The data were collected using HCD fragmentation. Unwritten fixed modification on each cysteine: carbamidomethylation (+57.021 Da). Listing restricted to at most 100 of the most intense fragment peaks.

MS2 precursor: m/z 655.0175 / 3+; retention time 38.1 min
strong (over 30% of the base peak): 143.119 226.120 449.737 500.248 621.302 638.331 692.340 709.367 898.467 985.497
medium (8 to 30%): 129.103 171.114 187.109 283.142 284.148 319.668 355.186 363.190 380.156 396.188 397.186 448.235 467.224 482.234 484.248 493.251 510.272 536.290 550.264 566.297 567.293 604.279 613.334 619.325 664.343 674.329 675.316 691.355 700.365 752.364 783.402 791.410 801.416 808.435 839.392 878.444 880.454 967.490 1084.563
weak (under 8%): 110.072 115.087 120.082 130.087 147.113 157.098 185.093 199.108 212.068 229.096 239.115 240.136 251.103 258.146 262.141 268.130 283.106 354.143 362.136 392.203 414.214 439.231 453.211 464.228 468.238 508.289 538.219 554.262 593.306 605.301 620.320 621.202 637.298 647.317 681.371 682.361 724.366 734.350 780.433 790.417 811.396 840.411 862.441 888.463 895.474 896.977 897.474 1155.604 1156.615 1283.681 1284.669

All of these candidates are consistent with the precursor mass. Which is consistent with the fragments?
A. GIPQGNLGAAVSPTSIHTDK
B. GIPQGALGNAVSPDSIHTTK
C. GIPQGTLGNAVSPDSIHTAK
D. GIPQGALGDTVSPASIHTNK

Best fit: A

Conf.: 99%
Interpreted peaks:
110.072 → immonium H
129.103 → y1-H2O
130.087 → y1-NH3
143.119 → a2
147.113 → y1
157.098 → internal-SP-CO
171.114 → b2
185.093 → internal-SP
187.109 → internal-VS
199.108 → internal-PT
226.120 → internal-PQ
239.115 → internal-HT
240.136 → internal-AVS-H2O
258.146 → internal-AVS
262.141 → y2
283.142 → internal-PQG
354.143 → internal-HTD
363.190 → y3
392.203 → y7-H2O++
397.186 → internal-PQGN
439.231 → internal-TSIH
449.737 → y8++
467.224 → internal-IHTD
482.234 → y4-H2O
484.248 → y9-H2O++
493.251 → y9++
500.248 → y4
510.272 → internal-PQGNL
550.264 → b6-NH3
567.293 → b6
613.334 → y5
682.361 → y6-H2O
700.365 → y6
783.402 → y7-H2O
790.417 → b9-H2O
791.410 → b9-NH3
801.416 → y7
808.435 → b9
862.441 → b10-NH3
880.454 → y8-H2O
888.463 → y18-NH3++
896.977 → y18++
898.467 → y8
967.490 → y9-H2O
985.497 → y9
1084.563 → y10
1155.604 → y11
1156.615 → y11 iso1